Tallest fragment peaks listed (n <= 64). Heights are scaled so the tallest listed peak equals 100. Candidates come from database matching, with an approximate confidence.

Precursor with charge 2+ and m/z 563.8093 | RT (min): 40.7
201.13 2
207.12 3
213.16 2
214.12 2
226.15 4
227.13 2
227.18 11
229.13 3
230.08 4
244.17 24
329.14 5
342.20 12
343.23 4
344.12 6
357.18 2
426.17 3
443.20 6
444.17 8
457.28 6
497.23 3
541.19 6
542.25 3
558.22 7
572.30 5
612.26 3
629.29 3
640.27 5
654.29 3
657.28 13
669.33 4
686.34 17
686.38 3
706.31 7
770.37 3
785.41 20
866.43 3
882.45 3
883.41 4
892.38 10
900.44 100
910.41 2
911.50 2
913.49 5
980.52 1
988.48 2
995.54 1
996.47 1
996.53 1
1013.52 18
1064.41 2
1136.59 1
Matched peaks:
m/z 244.17: y2+
m/z 343.23: y3+
m/z 457.28: y4+
m/z 572.30: y5+
m/z 686.34: y6+
m/z 785.41: y7+
m/z 900.44: y8+
m/z 1013.52: y9+
m/z 227.18: b2+
m/z 342.20: b3+
m/z 980.52: b9+
m/z 882.45: y8-H2O+
m/z 883.41: y8-NH3+
m/z 866.43: b8-NH3+
m/z 214.12: int VN
m/z 230.08: int ND
m/z 344.12: int NDN
m/z 444.17: int DVND
Likeliest peptide: LLDVNDNVPK
P(correct): 99%
Mods: none
Molecular formula: C49H83N13O17
Error: +0.9 ppm
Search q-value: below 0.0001
Measured neutral mass: 1125.604 Da
Stretches of unproven order: none

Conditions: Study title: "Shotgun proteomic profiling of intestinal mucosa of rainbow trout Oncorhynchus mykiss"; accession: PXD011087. The sample material stems from Oncorhynchus mykiss. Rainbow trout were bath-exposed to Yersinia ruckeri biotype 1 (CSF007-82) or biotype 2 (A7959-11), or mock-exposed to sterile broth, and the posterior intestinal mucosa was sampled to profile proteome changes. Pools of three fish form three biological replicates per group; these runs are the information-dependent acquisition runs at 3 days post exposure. Sample conditions: material: posterior intestinal mucosa; treatment: Yersinia ruckeri biotype 1 (CSF007-82) bath exposure; time: 3 days post exposure; extract: FASP tryptic digest. Proteolysis: trypsin. The instrument in this experiment was TripleTOF 5600.